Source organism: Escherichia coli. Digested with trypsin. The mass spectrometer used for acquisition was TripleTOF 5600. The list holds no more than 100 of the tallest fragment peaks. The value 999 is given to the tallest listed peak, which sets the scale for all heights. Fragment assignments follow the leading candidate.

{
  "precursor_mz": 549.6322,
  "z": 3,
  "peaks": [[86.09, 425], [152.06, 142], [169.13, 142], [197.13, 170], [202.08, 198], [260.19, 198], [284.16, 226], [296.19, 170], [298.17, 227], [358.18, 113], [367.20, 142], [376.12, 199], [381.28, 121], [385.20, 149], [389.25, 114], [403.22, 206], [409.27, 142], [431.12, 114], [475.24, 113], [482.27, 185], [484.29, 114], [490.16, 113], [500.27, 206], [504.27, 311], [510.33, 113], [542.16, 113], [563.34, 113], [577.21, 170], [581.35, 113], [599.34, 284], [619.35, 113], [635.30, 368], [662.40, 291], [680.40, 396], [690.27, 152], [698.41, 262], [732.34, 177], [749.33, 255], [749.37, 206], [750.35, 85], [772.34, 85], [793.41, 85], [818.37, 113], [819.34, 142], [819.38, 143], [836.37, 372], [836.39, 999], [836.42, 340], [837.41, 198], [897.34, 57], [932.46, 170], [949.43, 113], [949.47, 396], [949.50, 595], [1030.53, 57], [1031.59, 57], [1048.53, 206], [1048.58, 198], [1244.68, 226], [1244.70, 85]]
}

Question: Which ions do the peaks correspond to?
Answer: 197.13 (internal-PV); 284.16 (b3-H2O); 376.12 (internal-MDE); 385.20 (b4-H2O); 403.22 (b4); 475.24 (y8^2); 482.27 (b5-H2O); 490.16 (internal-NMDE); 500.27 (b5); 504.27 (y4); 599.34 (b6); 635.30 (y5); 680.40 (b7-H2O); 698.41 (b7); 732.34 (y6-NH3); 818.37 (y7-H2O); 819.34 (y7-NH3); 836.39 (y7); 932.46 (y8-NH3); 949.47 (y8); 1030.53 (y9-H2O); 1048.53 (y9)

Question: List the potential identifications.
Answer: STLTPVVISNMDEIK - almost certain